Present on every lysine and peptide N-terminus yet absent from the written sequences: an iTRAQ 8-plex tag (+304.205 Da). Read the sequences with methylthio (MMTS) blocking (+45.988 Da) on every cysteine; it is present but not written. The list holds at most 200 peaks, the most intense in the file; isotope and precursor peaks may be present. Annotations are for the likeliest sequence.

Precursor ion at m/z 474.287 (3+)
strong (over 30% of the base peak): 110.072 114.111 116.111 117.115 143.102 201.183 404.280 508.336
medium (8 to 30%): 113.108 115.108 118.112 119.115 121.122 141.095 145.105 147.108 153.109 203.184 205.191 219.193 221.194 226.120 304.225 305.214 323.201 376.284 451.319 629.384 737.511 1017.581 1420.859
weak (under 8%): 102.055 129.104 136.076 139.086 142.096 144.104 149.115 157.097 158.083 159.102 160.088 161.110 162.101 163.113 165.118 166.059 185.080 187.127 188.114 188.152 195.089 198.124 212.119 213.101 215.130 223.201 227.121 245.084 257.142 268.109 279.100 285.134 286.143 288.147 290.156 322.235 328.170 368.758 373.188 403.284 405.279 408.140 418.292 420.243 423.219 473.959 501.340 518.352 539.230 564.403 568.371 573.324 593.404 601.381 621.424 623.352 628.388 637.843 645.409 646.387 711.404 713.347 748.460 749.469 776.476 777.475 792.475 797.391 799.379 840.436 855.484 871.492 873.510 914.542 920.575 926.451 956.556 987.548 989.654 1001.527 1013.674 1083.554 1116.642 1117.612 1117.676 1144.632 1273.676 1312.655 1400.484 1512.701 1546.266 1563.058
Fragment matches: {"404.280": "b1", "110.072": "imm. H", "508.336": "y2", "116.111": "reporter", "114.111": "reporter", "117.115": "reporter", "113.108": "reporter", "121.122": "reporter", "119.115": "reporter", "115.108": "reporter", "118.112": "reporter", "305.214": "tag ion", "451.319": "y1", "1420.859": "precursor", "629.384": "b3", "376.284": "a1", "323.201": "y3^2", "1017.581": "y6", "405.279": "b1 13C", "645.409": "y3", "792.475": "y4", "373.188": "internal-PQF", "776.476": "b4", "501.340": "b2", "777.475": "b4 13C"}
Likeliest peptide: VPQFHGK [98%]
Formula: C52[13C]14H105N17[15N]2O15
Monoisotopic mass: 1419.8448 Da
Cleavages seen: 6 of 6
Organism: Homo sapiens
Observed mass: 1419.839 Da

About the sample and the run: The biological source of the sample is Homo sapiens. Proteins were subjected to digestion with trypsin. Spectra from TripleTOF 5600.